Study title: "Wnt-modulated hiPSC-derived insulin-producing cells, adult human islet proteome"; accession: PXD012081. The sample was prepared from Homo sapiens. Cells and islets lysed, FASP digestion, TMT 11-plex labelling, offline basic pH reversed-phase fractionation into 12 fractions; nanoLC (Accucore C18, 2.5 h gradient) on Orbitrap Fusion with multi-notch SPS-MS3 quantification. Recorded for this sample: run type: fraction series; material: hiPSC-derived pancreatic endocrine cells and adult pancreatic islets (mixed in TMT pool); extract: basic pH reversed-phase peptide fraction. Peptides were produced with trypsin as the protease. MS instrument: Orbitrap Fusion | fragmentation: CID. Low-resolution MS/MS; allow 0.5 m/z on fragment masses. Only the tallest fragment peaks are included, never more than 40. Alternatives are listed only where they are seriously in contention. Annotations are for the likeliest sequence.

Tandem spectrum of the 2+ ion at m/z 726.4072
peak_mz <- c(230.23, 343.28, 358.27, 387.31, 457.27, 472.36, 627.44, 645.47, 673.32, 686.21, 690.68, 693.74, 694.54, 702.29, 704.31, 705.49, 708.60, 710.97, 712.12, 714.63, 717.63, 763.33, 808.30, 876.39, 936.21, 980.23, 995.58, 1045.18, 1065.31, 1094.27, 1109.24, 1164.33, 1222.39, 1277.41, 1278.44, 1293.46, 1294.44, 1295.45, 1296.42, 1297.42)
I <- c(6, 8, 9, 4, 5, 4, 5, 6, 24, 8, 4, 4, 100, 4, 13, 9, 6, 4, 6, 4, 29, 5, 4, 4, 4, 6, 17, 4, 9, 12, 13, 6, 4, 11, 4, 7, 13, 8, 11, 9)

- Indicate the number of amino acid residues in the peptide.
  10 amino acid residues.

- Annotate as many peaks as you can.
  387.31 → y3 +VIR
995.58 → y8
1094.27 → y9 +V
358.27 → b1 +[TMT6plex]-Q
457.27 → b2 +V
808.30 → b5 +STY
936.21 → b6 +Q
1065.31 → b7 +E
1164.33 → b8 +V
1277.41 → b9 +I
1278.44 → b9 isotope

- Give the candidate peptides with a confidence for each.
  [TMT6plex]-QVSTYQEVIR
Chance of being right: 99%

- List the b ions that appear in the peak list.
  b1, b2, b5, b6, b7, b8 and b9.

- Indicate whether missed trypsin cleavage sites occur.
  It has none.

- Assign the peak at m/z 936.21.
  You are looking at b6 at m/z 936.21, which corresponds to the first 6 residues (QVSTYQ), charge 1+.

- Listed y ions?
  y3, y8 and y9.